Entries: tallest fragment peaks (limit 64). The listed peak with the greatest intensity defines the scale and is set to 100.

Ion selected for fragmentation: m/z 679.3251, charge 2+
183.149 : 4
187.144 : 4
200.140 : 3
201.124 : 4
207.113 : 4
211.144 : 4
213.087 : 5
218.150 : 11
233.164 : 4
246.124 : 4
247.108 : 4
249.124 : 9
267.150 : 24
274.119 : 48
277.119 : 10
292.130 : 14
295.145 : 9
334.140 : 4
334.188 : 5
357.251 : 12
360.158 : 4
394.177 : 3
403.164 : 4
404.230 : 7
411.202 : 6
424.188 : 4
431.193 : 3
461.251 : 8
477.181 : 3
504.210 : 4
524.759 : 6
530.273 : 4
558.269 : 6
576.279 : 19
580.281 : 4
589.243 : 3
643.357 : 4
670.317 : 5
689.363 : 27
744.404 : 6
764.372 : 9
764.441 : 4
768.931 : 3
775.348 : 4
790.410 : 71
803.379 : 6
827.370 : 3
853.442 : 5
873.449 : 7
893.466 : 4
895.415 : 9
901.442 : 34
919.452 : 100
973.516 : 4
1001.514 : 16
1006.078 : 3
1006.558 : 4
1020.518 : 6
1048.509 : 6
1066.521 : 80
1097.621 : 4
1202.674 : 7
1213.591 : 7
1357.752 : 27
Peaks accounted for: 218.15 [y2 +AK]; 404.23 [y3 +W]; 461.25 [y4 +G]; 576.28 [y5 +S[Formyl]]; 689.36 [y6 +L]; 790.41 [y7 +T]; 919.45 [y8 +E]; 1066.52 [y9 +F]; 1213.59 [y10 +F]; 292.13 [b3 +GSF]; 200.14 [y2-H2O]; 201.12 [y2-NH3]; 558.27 [y5-H2O]; 901.44 [y8-H2O]; 1048.51 [y9-H2O]; 524.76 [y9-H2O^2]; 274.12 [b3-H2O]; 670.32 [precursor-H2O^2]; 249.12 [internal FE-CO]; 267.15 [internal FF-CO]; 277.12 [internal FE]; 295.15 [internal FF]; 424.19 [internal FFE]
Potential peptides:
1) GSFFETLS[Formyl]GWAK (confidence 90%)
PTMs: formylation on S8 | Precursor error: +0.5 ppm | Bond coverage: 9 of 11 | From protein: Acetyl-CoA carboxylase (ACC1, Q00955) | Residues: 1864-1875 | Precursor neutral mass: 1356.636 Da | Residues the ladder does not order: G1-S2, A11-K12

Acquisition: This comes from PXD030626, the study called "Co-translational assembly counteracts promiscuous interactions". Species sampled: Saccharomyces cerevisiae. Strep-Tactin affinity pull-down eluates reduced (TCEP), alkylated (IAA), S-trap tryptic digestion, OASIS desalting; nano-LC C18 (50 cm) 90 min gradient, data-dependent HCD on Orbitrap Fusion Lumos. The sample: material: affinity pull-down eluate. Enzyme: trypsin. For these measurements the instrument was Orbitrap Fusion Lumos. Peaks come from MaxQuant's processed lists, in which most multiply charged fragments are given as 1+.